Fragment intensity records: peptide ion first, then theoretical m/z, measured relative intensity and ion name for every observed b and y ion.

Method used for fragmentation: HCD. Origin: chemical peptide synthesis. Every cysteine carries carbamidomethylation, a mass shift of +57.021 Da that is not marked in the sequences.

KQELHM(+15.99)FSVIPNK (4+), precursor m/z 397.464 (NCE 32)
147.113 25 y1
179.608 10 y3++
257.161 2 b2
261.156 35 y2
318.677 20 b5++
358.208 100 y3
386.203 4 b3
392.195 32 b6++
465.729 12 b7++
471.293 8 y4
499.287 2 b4
509.245 22 b8++
544.781 5 y9++
558.779 2 b9++
636.346 13 b5
783.382 4 b6
1017.482 2 b8

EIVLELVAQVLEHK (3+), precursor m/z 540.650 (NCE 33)
147.113 40 y1
243.134 100 b2
284.172 38 y2
313.187 12 y5++
342.202 44 b3
412.735 7 y7++
413.214 16 y3
455.286 20 b4
462.269 25 y8++
518.811 32 y9++
526.298 24 y4
583.332 45 y10++
584.329 10 b5
625.367 34 y5
639.874 51 y11++
689.409 15 y12++
753.425 34 y6
824.462 91 y7
923.531 42 y8
1036.615 25 y9
1165.658 18 y10

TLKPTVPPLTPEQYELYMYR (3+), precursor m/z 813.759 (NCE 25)
175.119 6 y1
338.182 5 y2
343.234 5 b3
369.231 5 b7++
417.758 6 b8++
469.223 8 y3
474.300 7 b9++
524.824 8 b10++
632.286 12 y4
640.403 35 b6
696.319 100 y10++
745.370 4 y5
746.842 28 y11++
834.508 9 b8
847.954 6 b15++
874.413 9 y6
900.437 48 y14++
904.496 5 b16++
947.592 10 b9
1037.476 19 y7
1048.640 41 b10
1165.535 11 y8
1391.630 41 y10

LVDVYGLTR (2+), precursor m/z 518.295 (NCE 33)
175.119 13 y1
213.160 27 b2
328.187 29 b3
389.251 1 y3
427.255 3 b4
446.272 22 y4
609.336 46 y5
647.340 2 b6
708.404 18 y6
823.431 100 y7
922.499 11 y8

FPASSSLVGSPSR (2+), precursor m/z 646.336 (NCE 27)
175.119 2 y1
245.128 24 b2
316.166 17 b3
359.204 13 y3
403.198 10 b4
446.236 9 y4
490.230 4 b5
503.257 48 y5
524.275 1 y11++
572.801 100 y12++
577.262 3 b6
602.326 34 y6
690.346 6 b7
715.410 16 y7
789.414 7 b8
802.442 21 y8
846.436 2 b9
889.474 28 y9
933.468 2 b10
976.506 43 y10
1047.543 54 y11
1144.596 6 y12

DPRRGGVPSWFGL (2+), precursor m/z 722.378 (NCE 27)
132.102 1 y1
189.123 1 y2
336.192 1 y3
522.271 1 y4
554.786 1 b10++
616.338 1 y11++
628.320 1 b11++
639.332 1 b6
664.865 100 y12++
706.356 1 y6
738.401 1 b7
919.467 1 y9
1075.568 1 y10

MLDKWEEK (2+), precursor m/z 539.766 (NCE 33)
147.113 34 y1
245.132 30 b2
276.155 36 y2
360.159 11 b3
405.198 15 y3
417.703 15 y6++
474.245 41 y7++
488.254 6 b4
591.277 48 y4
674.333 10 b5
719.372 34 y5
803.376 14 b6
834.399 100 y6
932.418 6 b7
947.483 44 y7

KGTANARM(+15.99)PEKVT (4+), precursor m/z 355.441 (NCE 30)
120.066 81 y1
186.124 58 b2
219.134 25 y2
287.166 100 y5++
287.171 100 b3
347.229 23 y3
350.198 21 b7++
358.208 64 b4
423.716 23 b8++
472.251 16 b5
474.253 19 y8++
536.764 15 b10++

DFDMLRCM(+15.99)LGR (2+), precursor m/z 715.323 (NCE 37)
175.119 93 y1
232.140 67 y2
263.103 47 b2
345.224 17 y3
378.130 100 b3
509.170 10 b4
526.762 14 y8++
622.254 4 b5
652.291 6 y5
657.809 11 y10++
778.355 16 b6
938.386 5 b7